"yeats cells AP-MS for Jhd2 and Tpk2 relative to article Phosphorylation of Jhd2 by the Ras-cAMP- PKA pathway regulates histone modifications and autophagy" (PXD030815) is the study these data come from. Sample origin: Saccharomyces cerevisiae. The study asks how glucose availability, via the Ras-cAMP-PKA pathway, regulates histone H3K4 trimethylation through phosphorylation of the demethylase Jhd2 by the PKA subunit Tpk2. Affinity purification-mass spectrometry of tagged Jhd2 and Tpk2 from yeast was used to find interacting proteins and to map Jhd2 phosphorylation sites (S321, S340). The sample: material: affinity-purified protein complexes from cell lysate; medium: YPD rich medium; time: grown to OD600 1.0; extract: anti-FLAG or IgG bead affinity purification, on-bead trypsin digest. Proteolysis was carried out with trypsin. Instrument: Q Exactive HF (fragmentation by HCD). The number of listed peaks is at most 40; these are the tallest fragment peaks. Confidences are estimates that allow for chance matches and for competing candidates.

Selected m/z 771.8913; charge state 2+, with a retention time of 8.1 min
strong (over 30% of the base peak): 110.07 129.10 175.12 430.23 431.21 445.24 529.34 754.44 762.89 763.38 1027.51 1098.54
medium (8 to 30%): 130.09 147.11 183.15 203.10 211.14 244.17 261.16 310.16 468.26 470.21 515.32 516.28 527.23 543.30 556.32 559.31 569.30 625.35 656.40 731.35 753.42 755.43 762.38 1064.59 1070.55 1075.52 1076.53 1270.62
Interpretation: RPVDTEISEAPSNK
Est. probability: 90%
Modified residues: none
Chemical formula: C64H107N19O25
Calculated mass: 1541.7686 Da
Precursor error: -0.3 ppm
Intensity explained: 48%
Backbone bonds with an ion: 6 of 13
Protein: Ubiquitin-activating enzyme E1-like (UBA2, P52488)
Fragment matches:
147.11  y1
261.16  y2
445.24  y4
516.28  y5
1075.52  y10
468.26  b4
569.30  b5
1027.51  b9
1098.54  b10
129.10  y1-H2O
130.09  y1-NH3
1070.55  a10
762.89  precursor-H2O++
763.38  precursor-NH3++
431.21  int(TEIS)
1076.53  y10 M+1